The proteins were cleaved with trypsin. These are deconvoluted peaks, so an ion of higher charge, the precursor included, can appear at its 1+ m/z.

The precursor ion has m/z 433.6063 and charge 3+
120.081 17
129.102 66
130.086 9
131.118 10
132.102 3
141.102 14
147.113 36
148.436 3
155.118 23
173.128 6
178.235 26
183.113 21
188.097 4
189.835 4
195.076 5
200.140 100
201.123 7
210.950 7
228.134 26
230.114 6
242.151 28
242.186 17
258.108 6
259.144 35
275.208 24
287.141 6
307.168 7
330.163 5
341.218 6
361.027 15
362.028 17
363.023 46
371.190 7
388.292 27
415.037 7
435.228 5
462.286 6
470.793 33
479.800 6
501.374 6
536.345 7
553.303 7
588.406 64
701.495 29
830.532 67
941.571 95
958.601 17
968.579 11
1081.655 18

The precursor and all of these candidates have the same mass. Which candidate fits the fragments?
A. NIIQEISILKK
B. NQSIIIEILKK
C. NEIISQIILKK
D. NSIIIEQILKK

A.

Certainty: 0.99
Fragment annotation:
ion	m/z
y1	147.11
y2	275.21
y3	388.29
y4	501.37
y5	588.41
y6	701.50
y7	830.53
y8	958.60
y8++	479.80
y9++	536.35
b2	228.13
b3	341.22
y1-H2O	129.10
y1-NH3	130.09
y8-NH3	941.57
y8-H2O++	470.79
a2	200.14
internal IS-CO	173.13
internal IS-H2O	183.11
internal IS	201.12
internal QE-CO	230.11
internal IQ	242.15
internal LK	242.19
internal QE	258.11
internal EIS	330.16
internal IQE	371.19